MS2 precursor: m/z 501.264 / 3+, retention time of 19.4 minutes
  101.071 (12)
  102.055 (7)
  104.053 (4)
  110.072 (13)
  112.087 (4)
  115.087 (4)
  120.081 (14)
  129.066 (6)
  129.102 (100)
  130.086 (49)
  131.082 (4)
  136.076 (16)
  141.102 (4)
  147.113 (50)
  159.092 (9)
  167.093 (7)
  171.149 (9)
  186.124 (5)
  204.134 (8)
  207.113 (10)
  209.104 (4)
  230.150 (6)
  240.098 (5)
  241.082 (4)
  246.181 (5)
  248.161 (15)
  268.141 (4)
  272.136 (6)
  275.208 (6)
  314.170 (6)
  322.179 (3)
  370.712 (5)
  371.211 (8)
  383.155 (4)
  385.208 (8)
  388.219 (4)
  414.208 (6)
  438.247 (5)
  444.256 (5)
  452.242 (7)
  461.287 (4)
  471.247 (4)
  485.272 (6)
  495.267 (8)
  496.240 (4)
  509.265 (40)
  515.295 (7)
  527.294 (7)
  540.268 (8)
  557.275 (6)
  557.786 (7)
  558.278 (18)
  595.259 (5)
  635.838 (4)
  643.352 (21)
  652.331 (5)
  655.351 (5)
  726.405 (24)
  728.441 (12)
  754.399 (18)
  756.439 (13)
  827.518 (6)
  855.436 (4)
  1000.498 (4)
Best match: RDARQIYNPPSGK (0.90)
Modifications: none
Formula: C64H104N22O20
Theoretical neutral mass: 1500.7797 Da
Matched intensity: 49%
Taxon: Mus musculus
Measured neutral mass: 1500.770 Da
Stretches of unproven order: R1-D2, A3-Q5, P10-S11
Peak assignments: 101.07 is Imm-Q; 112.09 is Imm-R-NH3; 129.10 is y1-H2O; 130.09 is y1-NH3; 136.08 is Imm-Y; 147.11 is y1; 186.12 is y2-H2O; 204.13 is y2; 272.14 is b2; 314.17 is b5²⁺; 370.71 is b6²⁺; 388.22 is y4; 452.24 is b7²⁺; 485.27 is y5; 495.27 is precursor-H2O³⁺; 509.27 is b8²⁺; 557.79 is b9²⁺; 1000.50 is b8-NH3
Probably co-isolated: RSTVAQLVK [z=2] - 246.18 is y2; 444.26 is b4; 515.30 is b5; 643.35 is b6; 756.44 is b7

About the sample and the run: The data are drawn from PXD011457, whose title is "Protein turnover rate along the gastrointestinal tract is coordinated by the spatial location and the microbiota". The sample was prepared from Mus musculus. Conditions of this sample: fraction: SAX fraction pH 11. The digestion used trypsin. MS/MS fragmentation: HCD.